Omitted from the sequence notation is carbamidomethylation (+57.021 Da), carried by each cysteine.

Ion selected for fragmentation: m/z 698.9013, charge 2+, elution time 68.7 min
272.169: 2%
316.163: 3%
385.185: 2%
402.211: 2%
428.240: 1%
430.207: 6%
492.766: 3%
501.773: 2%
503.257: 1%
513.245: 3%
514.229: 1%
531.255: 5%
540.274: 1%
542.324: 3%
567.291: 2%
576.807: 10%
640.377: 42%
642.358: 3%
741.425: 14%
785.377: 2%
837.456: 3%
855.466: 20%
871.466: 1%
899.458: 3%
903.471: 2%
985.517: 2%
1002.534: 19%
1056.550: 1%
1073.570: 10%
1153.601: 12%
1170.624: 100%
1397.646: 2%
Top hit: LLPAFNTPTGIPR
How sure: 99%
Next best: n/a
Modifications: none | Formula: C65H105N17O17 | Backbone bonds with an ion: 8 of 12 | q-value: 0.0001 | Stretches of unproven order: P8-I11, P12-R13
Fragment matches:
272.169: 2% = y2
316.163: 3% = internal PAF
385.185: 2% = n/a
402.211: 2% = n/a
428.240: 1% = y8++
430.207: 6% = internal PAFN
492.766: 3% = y9-H2O++
501.773: 2% = y9++
503.257: 1% = n/a
513.245: 3% = n/a
514.229: 1% = n/a
531.255: 5% = internal PAFNT
540.274: 1% = n/a
542.324: 3% = n/a
567.291: 2% = n/a
576.807: 10% = y11-H2O++
640.377: 42% = y6
642.358: 3% = y12++
741.425: 14% = y7
785.377: 2% = n/a
837.456: 3% = b8-NH3
855.466: 20% = y8
871.466: 1% = n/a
899.458: 3% = n/a
903.471: 2% = n/a
985.517: 2% = n/a
1002.534: 19% = y9
1056.550: 1% = y10-NH3
1073.570: 10% = y10
1153.601: 12% = y11-NH3
1170.624: 100% = y11
1397.646: 2% = n/a

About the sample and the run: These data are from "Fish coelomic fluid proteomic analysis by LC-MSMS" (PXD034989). The protease here was trypsin. For these measurements the instrument was timsTOF Pro.